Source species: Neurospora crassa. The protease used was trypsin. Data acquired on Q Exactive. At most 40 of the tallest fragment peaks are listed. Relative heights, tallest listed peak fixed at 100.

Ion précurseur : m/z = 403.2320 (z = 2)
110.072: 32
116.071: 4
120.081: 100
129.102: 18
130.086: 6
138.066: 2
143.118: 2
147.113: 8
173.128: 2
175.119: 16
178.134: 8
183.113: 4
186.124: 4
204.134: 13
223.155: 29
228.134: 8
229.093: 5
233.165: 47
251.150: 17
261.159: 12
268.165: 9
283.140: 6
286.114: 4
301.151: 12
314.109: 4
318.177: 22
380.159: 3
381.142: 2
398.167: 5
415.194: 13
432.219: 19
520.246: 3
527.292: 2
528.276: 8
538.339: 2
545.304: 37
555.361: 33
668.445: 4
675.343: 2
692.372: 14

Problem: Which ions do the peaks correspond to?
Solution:
ion	m/z
y1	147.113
y2	204.134
y3	318.177
y4	432.219
y5	545.304
y6	692.372
b2	261.159
y1-H2O	129.102
y1-NH3	130.086
y2-H2O	186.124
y3-NH3	301.151
y4-NH3	415.194
y5-NH3	528.276
y6-NH3	675.343
a2	233.165
internal-LN	228.134
internal-NN	229.093
internal-NNG	286.114
Imm-F	120.081

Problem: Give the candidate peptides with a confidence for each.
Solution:
- LFLNNGK: 99%

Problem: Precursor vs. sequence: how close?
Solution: Since the calculated m/z is 403.2320, the error works out to +0.1 ppm.